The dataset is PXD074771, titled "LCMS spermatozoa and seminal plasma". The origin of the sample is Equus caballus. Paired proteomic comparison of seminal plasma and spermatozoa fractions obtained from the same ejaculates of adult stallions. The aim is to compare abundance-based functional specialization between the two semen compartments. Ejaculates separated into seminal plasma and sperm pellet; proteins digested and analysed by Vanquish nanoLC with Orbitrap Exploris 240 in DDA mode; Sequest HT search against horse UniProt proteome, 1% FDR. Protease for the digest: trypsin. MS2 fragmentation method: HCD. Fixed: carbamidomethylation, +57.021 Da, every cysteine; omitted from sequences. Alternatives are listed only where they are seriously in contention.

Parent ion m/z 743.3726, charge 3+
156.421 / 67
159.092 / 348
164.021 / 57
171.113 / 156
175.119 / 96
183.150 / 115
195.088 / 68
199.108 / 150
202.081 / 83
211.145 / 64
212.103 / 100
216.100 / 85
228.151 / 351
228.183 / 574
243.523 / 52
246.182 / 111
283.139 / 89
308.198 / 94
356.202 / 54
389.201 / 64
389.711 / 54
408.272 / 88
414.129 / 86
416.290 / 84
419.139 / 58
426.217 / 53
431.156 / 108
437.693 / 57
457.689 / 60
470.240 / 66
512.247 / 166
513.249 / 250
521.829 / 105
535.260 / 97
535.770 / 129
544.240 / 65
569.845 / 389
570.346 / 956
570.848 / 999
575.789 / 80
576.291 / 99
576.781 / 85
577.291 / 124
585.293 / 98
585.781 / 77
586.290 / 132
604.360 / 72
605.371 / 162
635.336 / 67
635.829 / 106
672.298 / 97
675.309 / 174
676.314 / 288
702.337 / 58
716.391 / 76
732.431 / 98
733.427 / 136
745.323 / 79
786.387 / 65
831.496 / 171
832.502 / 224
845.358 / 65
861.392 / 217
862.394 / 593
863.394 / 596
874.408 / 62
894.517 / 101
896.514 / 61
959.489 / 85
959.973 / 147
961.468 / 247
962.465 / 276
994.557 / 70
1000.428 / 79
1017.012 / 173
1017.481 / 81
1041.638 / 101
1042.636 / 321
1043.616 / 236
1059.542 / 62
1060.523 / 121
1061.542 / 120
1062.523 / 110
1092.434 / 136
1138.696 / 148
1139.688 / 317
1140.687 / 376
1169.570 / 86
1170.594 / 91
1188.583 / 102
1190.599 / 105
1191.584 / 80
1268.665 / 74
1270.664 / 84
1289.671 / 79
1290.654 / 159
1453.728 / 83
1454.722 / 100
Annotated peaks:
m/z 159.092: immonium W
m/z 246.182: y2
m/z 416.290: y4
m/z 431.156: b3
m/z 544.240: b4
m/z 569.845: y11²⁺
m/z 604.360: y6
m/z 672.298: b5
m/z 732.431: y7
m/z 831.496: y8
m/z 1041.638: y10
m/z 1138.696: y11
Best candidate: WEDIQNSGCPPLVQSTGLVK [90%]
PTMs: only the fixed ones; Elemental formula: C97H154N26O32S; Matched intensity: 12%; Bonds covered: 10 of 19; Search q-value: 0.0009; Order not fixed by the main ion series: W1-D3, N6-C9, P11-L12, S15-T16, G17-L18, V19-K20